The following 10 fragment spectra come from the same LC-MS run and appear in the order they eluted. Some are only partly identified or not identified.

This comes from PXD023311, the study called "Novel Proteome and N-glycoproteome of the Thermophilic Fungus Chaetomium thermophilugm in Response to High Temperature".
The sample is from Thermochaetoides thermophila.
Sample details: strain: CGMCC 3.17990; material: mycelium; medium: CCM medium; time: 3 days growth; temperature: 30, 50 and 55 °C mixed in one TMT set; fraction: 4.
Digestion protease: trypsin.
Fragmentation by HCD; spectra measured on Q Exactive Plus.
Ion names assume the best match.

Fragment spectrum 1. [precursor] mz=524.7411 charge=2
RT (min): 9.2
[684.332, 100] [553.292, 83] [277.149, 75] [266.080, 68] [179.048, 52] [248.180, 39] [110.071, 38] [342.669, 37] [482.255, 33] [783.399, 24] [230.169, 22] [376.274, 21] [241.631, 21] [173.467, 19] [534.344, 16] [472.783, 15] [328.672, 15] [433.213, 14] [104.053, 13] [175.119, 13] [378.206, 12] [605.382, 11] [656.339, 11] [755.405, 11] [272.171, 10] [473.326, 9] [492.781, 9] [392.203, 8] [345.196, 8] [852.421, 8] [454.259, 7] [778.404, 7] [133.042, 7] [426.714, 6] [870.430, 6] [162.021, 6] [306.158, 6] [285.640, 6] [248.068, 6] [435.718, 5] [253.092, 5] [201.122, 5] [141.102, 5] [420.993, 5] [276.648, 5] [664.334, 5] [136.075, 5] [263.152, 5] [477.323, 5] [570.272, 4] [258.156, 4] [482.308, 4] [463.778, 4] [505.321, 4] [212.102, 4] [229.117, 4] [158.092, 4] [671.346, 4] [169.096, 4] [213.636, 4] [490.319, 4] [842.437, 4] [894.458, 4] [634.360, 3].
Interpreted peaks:
mz,ion
104.053,imm. M
110.071,imm. H
133.042,imm. C(cam)
179.048,y1
230.169,tag ion
248.068,y2-H2O
266.080,y2
342.669,b4 2+
345.196,b1
392.203,b5 2+
426.714,b6-H2O 2+
435.718,b6 2+
454.259,a2
482.255,b2
553.292,b3
656.339,a4
684.332,b4
755.405,a5
783.399,b5
842.437,a6
852.421,b6-H2O
870.430,b6
Candidate sequences:
1) [TMT6plex]-DHAMVSC[Carbamidomethyl] 98%
PTMs: a TMT 6/10/11-plex tag on the N-terminus and carbamidomethylation on C7
Cleavage: one end was not made by the enzyme

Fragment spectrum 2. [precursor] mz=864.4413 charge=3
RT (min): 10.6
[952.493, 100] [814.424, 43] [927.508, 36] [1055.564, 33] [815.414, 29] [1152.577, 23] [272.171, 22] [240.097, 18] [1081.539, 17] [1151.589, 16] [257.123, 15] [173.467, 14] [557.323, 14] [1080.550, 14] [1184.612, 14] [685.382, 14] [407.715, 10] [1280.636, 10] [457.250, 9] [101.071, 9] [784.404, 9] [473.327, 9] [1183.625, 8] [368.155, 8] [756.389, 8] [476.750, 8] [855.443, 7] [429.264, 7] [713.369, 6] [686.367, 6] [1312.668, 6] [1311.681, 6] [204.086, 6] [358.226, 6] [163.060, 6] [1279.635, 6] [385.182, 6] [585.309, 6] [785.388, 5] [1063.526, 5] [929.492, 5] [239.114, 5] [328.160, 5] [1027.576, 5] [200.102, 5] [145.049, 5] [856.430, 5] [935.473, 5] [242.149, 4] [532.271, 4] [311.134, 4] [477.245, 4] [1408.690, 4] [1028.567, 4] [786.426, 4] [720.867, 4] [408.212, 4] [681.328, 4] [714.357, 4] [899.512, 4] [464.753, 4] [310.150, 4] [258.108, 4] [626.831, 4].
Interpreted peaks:
mz,ion
101.071,imm. Q
200.102,internal-AQ
240.097,internal-QE-H2O
242.149,internal-LQ
257.123,internal-QQ
258.108,internal-QE
272.171,y2
328.160,internal-AQQ
358.226,b1
385.182,internal-QQQ
429.264,b2
457.250,y4
476.750,y9 2+
532.271,y10-NH3 2+
557.323,b3
585.309,y5
685.382,b4
713.369,y6
784.404,y7
786.426,a5
814.424,b5
855.443,y8
899.512,a6
927.508,b6
935.473,y9-NH3
952.493,y9
1027.576,a7
1055.564,b7
1063.526,y10-NH3
1080.550,y10
1151.589,y11
1183.625,b8
1280.636,y12
1311.681,b9
1408.690,y13
Candidate sequences:
1) [TMT6plex]-QAQQELQQQQ[Deamidated]AQPAAQQGQPR 60%
2) [TMT6plex]-QAQQELQQQ[Deamidated]QAQPAAQQGQPR 30%
The doubt is over which residue is modified.

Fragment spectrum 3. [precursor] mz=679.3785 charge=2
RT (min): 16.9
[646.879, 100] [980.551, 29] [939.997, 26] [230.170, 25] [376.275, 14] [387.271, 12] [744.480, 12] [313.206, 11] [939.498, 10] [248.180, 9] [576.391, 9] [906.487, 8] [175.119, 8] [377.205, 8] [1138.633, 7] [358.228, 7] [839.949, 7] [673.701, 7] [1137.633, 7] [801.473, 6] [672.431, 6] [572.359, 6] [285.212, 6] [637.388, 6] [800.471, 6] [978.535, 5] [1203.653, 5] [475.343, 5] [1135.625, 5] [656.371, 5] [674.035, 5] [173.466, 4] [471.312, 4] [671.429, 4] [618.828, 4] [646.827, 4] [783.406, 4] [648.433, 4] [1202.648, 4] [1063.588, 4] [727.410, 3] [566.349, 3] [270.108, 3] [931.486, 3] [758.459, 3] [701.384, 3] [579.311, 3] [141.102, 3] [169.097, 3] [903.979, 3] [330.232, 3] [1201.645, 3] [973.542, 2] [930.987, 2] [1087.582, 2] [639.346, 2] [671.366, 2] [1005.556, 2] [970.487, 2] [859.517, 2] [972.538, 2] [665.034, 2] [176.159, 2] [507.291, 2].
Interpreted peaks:
mz,ion
175.119,y1
230.170,tag ion
377.205,b1
387.271,y3
566.349,b4-CH4SO
637.388,b5-CH4SO
639.346,y6-NH3
646.879,precursor-CH4SO 2+
656.371,y6
701.384,b5
727.410,y7
906.487,b8-CH4SO
970.487,b8
980.551,y10
1005.556,b9-CH4SO
Candidate sequences:
1) [TMT6plex]-M[Oxidation]PGVAPGDVLR picked at isotope +1 99%
PTMs: a TMT 6/10/11-plex tag on the N-terminus and oxidation on M1

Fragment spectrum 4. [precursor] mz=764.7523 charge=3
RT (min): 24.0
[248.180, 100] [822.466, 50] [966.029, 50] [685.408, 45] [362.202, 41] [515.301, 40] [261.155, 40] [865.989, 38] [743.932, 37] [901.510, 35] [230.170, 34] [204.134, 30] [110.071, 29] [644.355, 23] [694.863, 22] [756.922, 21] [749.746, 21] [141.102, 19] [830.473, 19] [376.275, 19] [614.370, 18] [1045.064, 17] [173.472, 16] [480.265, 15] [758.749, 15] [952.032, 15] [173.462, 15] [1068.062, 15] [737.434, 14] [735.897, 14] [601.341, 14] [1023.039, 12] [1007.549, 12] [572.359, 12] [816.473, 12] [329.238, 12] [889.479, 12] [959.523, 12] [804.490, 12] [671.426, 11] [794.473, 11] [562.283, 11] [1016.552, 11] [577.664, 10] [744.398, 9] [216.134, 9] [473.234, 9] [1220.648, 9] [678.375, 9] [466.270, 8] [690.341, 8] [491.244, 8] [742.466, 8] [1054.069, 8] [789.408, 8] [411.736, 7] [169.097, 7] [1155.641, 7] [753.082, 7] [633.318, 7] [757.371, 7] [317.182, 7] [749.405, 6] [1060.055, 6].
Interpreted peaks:
mz,ion
110.071,imm. H
230.170,tag ion
329.238,b1
376.275,y1
411.736,b6 2+
480.265,b7 2+
515.301,b3
614.370,b4
685.408,b5
735.897,y11 2+
758.749,precursor-H2O 3+
794.473,a6
822.466,b6
889.479,y14 2+
959.523,b7
1155.641,b9-H2O
1220.648,y9
Candidate sequences:
1) [TMT6plex]-VADVAHHITAWAAE[Carbamidomethyl]TGK[TMT6plex] 50%

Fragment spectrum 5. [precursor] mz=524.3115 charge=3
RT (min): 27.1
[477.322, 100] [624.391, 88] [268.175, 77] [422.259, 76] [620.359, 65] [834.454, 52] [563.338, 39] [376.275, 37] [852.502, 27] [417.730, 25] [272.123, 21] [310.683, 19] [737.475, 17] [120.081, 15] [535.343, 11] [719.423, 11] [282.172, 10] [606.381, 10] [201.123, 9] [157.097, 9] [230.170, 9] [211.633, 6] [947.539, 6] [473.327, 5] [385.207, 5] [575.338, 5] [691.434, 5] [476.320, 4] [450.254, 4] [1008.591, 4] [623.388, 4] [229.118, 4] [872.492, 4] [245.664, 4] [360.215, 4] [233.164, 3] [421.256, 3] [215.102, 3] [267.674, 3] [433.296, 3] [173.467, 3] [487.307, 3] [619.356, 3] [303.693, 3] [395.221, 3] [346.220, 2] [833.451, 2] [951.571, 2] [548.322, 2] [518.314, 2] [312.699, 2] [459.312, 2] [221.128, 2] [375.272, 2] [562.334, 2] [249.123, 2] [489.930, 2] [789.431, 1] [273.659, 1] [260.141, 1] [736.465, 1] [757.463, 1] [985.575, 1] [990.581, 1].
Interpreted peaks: -
Candidate sequences: no confident match

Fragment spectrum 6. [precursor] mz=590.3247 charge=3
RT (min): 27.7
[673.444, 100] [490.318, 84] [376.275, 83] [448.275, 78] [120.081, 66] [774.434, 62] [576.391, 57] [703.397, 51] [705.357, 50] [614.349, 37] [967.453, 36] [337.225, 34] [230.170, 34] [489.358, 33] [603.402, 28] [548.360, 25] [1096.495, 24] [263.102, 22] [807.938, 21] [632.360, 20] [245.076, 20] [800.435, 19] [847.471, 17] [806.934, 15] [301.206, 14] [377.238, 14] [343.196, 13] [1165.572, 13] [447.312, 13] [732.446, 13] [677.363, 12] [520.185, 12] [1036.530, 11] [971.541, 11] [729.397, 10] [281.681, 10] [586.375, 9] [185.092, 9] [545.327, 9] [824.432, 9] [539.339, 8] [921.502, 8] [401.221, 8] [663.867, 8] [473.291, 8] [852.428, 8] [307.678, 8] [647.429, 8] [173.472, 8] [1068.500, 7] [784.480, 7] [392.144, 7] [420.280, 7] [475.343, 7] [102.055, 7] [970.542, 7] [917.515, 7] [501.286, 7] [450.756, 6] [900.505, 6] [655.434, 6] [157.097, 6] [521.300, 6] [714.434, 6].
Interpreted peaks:
mz,ion
102.055,imm. E
120.081,imm. F
230.170,tag ion
376.275,y1
377.238,b1
392.144,internal-FDE
473.291,y2-NH3
490.318,y2
545.327,b3
586.375,y3-NH3
603.402,y3
614.349,b4-H2O
632.360,b4
703.397,b5
714.434,y4-H2O
732.446,y4
774.434,b6
847.471,y5
921.502,b7
1036.530,b8
1165.572,b9
Candidate sequences:
1) [TMT6plex]-FPASAAFDEINK[TMT6plex] picked at isotope +1 98%
PTMs: a TMT 6/10/11-plex tag on the N-terminus and a TMT 6/10/11-plex tag on K12

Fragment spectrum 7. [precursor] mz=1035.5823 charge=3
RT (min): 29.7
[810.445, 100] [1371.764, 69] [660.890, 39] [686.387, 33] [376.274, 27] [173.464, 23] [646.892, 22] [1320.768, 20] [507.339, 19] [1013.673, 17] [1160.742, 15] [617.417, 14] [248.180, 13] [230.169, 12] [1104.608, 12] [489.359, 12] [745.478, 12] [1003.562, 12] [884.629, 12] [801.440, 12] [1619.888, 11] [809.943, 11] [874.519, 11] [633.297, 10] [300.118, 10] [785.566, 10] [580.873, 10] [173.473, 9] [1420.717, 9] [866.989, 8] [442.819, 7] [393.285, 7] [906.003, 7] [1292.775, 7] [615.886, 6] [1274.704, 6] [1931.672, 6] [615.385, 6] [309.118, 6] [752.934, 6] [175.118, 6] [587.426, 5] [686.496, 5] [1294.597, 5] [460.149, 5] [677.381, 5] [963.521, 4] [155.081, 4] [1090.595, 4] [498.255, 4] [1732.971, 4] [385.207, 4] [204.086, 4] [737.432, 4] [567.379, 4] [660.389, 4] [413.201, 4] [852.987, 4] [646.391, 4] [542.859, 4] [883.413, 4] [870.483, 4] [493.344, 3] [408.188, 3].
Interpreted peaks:
mz,ion
155.081,internal-PG
230.169,tag ion
300.118,internal-PSD
376.274,y1
393.285,b3 2+
413.201,internal-PSDI
442.819,b4 2+
460.149,internal-C[Carbamidomethyl]PSD
489.359,y2
498.255,internal-PGLTE
507.339,b5 2+
580.873,b6 2+
587.426,b1
617.417,y3
660.890,b7 2+
677.381,y10-H2O 2+
686.387,y10 2+
686.496,b2
745.478,y4
752.934,b9 2+
785.566,b3
801.440,b10-H2O 2+
810.445,b10 2+
866.989,b11 2+
874.519,y5
884.629,b4
1003.562,y6
1013.673,b5
1104.608,y7
1160.742,b6
1274.704,y9
1292.775,a7
1320.768,b7
1371.764,y10
1619.888,b10
1732.971,b11
Candidate sequences:
1) [TMT6plex]-K[TMT6plex]VVVEFC[Carbamidomethyl]PSDIPGLTEEQQLK[TMT6plex] picked at isotope +1 99%
PTMs: a TMT 6/10/11-plex tag on the N-terminus, a TMT 6/10/11-plex tag on K1, carbamidomethylation on C7 and a TMT 6/10/11-plex tag on K21

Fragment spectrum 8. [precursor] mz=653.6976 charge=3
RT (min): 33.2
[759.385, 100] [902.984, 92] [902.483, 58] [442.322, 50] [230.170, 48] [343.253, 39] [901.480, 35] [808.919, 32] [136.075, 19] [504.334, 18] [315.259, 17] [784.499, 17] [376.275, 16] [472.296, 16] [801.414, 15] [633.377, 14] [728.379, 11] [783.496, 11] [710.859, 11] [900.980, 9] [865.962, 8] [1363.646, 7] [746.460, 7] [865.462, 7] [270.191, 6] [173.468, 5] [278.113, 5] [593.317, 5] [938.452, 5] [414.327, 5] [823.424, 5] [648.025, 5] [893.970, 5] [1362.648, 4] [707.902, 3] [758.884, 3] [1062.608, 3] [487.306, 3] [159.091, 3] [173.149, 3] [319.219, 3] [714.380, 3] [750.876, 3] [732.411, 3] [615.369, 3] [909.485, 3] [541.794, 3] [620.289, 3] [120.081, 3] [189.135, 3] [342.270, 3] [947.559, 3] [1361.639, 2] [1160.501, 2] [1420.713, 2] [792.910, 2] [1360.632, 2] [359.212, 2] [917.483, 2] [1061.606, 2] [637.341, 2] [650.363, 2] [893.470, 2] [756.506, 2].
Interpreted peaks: -
Candidate sequences: none found

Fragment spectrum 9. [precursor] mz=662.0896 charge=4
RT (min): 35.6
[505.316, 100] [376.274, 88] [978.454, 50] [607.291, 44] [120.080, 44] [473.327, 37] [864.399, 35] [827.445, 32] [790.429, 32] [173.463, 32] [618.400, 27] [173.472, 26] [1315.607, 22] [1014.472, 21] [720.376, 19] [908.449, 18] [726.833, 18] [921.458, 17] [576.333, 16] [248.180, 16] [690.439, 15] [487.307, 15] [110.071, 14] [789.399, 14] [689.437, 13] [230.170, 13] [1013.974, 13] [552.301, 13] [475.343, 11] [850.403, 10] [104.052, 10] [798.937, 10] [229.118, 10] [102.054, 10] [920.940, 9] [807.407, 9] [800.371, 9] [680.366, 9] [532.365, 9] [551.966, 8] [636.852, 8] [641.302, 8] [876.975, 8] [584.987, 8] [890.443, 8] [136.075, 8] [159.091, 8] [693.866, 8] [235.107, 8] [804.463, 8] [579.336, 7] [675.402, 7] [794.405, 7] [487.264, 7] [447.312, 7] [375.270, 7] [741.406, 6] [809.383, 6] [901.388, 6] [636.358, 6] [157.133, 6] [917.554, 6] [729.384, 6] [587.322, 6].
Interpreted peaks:
mz,ion
102.054,imm. E
104.052,imm. M
110.071,imm. H
120.080,imm. F
229.118,internal-DL
230.170,tag ion
376.274,y1
487.307,y2-H2O
505.316,y2
607.291,b3
618.400,y3
689.437,y4
690.439,y4 13C
720.376,b4
726.833,b10 2+
789.399,b5-H2O
800.371,b11 2+
804.463,y5
807.407,b5
864.399,b12 2+
890.443,b6-H2O
908.449,b6
917.554,y6
920.940,b13 2+
978.454,b14 2+
1013.974,b15 2+
1014.472,b15 2+ 13C
1315.607,b9
Candidate sequences:
1) [TMT6plex]-DFDLSTFMEHFQLDALEK[TMT6plex] picked at isotope +1 99%
PTMs: a TMT 6/10/11-plex tag on the N-terminus and a TMT 6/10/11-plex tag on K18

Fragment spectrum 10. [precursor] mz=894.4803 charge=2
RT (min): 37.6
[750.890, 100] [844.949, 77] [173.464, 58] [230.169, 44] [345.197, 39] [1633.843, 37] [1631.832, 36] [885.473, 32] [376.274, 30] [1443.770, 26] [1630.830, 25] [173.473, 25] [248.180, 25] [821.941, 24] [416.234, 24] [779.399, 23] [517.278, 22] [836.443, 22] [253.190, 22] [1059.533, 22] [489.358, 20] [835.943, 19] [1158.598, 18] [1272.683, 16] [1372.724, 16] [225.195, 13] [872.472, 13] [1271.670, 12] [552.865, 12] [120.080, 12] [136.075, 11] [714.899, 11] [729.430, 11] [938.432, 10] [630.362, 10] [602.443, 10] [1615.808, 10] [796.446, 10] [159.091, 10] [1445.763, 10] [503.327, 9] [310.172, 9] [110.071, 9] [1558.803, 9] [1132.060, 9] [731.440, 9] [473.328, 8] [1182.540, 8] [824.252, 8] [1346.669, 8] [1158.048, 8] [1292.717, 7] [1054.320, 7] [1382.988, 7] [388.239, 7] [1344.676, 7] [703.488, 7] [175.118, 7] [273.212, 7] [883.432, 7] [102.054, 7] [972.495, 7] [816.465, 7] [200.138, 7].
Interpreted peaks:
mz,ion
136.075,imm. Y
230.169,tag ion
345.197,b1
388.239,a2
416.234,b2
517.278,b3
630.362,b4
729.430,b5
816.465,b6
885.473,precursor-H2O 2+
972.495,y9
1059.533,y10
1158.598,y11
1271.670,y12
1272.683,y12 13C
1372.724,y13
1443.770,y14
Candidate sequences:
1) [TMT6plex]-DATIVSALSLYDGLV and a sodium ion in place of a proton (+21.982 Da), position not fixed by the fragments 40%